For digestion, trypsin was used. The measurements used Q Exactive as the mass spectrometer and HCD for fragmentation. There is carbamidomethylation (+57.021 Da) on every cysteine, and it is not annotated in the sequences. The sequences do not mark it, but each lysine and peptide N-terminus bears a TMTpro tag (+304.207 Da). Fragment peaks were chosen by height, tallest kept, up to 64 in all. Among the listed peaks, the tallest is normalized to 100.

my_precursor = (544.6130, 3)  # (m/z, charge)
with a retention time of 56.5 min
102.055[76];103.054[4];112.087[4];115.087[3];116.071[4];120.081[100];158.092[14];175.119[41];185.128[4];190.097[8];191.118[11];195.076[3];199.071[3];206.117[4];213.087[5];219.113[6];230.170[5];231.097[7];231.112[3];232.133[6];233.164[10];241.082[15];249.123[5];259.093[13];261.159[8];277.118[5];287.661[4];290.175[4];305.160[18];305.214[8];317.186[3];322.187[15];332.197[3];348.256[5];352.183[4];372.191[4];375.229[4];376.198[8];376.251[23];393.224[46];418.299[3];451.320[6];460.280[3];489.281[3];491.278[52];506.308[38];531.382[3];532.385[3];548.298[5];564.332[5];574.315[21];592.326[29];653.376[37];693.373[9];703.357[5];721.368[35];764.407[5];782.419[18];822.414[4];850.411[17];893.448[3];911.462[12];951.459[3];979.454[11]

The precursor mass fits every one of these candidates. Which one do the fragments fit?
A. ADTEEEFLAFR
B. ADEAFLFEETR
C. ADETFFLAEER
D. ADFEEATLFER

A

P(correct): 99%
Identified fragments: y1 = 175.12, y2 = 322.19, y3 = 393.22, y4 = 506.31, y5 = 653.38, y6 = 782.42, y7 = 911.46, b1 = 376.25, b2 = 491.28, b3 = 592.33, b4 = 721.37, b5 = 850.41, b6 = 979.45, y1-NH3 = 158.09, y2-NH3 = 305.16, y3-NH3 = 376.20, y4-NH3 = 489.28, y6-H2O = 764.41, y7-H2O = 893.45, b3-H2O = 574.32, b4-H2O = 703.36, a1 = 348.26, a3 = 564.33, a4 = 693.37, a5 = 822.41, a6 = 951.46, internal-LA = 185.13, internal-AF-CO = 191.12, internal-TE-H2O = 213.09, internal-AF = 219.11, internal-TE = 231.10, internal-FL-CO = 233.16, internal-EE-H2O = 241.08, internal-EF-CO = 249.12, internal-EE = 259.09, internal-FL = 261.16, internal-EF = 277.12, internal-FLA = 332.20, E immonium = 102.06, R-NH3 immonium = 112.09, F immonium = 120.08, cleaved tag = 305.21